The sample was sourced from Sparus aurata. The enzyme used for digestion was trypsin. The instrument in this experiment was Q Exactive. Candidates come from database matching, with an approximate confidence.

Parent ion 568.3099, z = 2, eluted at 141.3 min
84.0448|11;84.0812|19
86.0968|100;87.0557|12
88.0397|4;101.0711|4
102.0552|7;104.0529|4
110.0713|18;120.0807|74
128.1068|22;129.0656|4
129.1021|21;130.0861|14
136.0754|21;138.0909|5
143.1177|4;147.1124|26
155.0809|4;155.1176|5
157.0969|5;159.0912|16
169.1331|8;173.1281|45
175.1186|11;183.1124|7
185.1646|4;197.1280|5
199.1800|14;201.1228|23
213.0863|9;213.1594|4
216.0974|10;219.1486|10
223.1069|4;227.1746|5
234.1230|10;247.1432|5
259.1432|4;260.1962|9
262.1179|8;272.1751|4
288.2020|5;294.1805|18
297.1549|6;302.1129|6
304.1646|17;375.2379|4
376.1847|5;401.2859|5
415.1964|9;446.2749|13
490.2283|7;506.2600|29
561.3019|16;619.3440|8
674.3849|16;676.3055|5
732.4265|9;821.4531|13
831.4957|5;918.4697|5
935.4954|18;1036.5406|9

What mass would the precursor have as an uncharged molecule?
Take the m/z, subtract 1.00728, multiply what remains by 2, and you get 1134.605 Da.

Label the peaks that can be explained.
86.0968 L/I immonium
120.0807 F immonium
173.1281 a_2
147.1124 y_1
201.1228 b_2
129.1021 y_1-H2O
84.0812 K-NH3 immonium
935.4954 y_7
561.3019 y_4
159.0912 W immonium
674.3849 y_5
130.0861 y_1-NH3
446.2749 y_3
821.4531 y_6
87.0557 N immonium
234.1230 int NF-CO
216.0974 int TN
260.1962 y_2
415.1964 int LDW
1036.5406 y_8
262.1179 int NF
183.1124 b_2-H2O
490.2283 int NFLD
302.1129 int DW
297.1549 b_3-H2O
376.1847 int FLD
918.4697 y_7-NH3
88.0397 D immonium

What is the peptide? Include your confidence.
VTNFLDWIK - very high, 99%

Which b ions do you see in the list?
b2.

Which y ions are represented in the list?
y1, y2, y3, y4, y5, y6, y7 and y8.